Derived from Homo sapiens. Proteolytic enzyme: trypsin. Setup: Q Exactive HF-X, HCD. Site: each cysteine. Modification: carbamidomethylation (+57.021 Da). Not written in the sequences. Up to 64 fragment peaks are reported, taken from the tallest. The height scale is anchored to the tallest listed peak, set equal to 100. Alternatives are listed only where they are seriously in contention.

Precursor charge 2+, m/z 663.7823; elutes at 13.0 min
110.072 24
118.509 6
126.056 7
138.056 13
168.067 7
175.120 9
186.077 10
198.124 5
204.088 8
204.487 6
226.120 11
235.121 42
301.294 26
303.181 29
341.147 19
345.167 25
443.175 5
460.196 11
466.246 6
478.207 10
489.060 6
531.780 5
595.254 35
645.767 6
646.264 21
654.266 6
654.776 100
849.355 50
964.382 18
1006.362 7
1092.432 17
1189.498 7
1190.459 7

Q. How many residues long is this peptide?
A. Its length is 12 residues.

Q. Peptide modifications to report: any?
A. Nope.

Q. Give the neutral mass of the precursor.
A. 1325.550 Da, calculated as (m/z − 1.00728) × 2.

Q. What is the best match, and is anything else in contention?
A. HPQDPCSSDAGR
Confidence in the match: 0.99
Competing matches: -

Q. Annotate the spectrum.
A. imm H = 110.072 | y1 = 175.120 | int(PQ-28) = 198.124 | int(PQ) = 226.120 | b2 = 235.121 | y3 = 303.181 | int(PQD) = 341.147 | b3-18 = 345.167 | b4-18 = 460.196 | b4 = 478.207 | y11^2 = 595.254 | parent-18^2 = 654.776 | y8 = 849.355 | y9 = 964.382 | b9-18 = 1006.362 | y10 = 1092.432 | y11 = 1189.498

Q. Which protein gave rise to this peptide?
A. Chordin-like protein 2 (CHRDL2, Q6WN34), residues 196 to 207.

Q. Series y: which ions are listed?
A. y1, y3, y8, y9, y10 and y11.